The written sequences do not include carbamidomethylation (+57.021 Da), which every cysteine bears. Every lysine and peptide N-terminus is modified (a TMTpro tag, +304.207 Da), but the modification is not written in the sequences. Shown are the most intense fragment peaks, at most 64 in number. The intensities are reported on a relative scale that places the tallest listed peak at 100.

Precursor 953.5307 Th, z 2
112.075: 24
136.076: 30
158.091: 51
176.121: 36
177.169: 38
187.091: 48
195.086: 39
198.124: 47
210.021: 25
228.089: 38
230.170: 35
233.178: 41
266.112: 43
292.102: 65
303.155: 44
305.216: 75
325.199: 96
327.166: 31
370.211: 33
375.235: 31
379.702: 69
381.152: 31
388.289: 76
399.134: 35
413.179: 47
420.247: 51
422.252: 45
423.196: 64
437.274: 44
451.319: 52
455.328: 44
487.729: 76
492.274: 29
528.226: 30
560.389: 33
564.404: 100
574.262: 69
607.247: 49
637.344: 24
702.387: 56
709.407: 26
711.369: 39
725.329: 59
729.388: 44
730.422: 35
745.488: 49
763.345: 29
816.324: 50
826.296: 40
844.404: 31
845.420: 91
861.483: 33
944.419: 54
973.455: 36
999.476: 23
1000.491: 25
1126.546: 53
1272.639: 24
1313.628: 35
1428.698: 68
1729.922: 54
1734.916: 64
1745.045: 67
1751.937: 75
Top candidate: DATHDEAVQALK 0.90
Theoretical neutral mass: 1905.0453 Da; Error: +0.8 ppm; Explained intensity: 16%; Bonds covered: 6 of 11; Taxon: Homo sapiens; Order taken from the database: A2-H4, A7-A10
Annotation: cleaved tag at 305.216, b(1) at 420.247, y(1) at 451.319, y(2) at 564.404, b(4)-H2O at 711.369, b(4) at 729.388, y(4)-H2O at 745.488, b(5) at 844.404, b(6) at 973.455

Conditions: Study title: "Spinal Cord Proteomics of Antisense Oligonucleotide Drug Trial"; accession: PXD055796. The sample derives from Homo sapiens. Conditions of this sample: run type: fraction series; material: spinal cord tissue; extract: high-pH reversed-phase peptide fraction; fraction: 55. The digestion used trypsin. Data were collected with HCD fragmentation on Orbitrap Astral.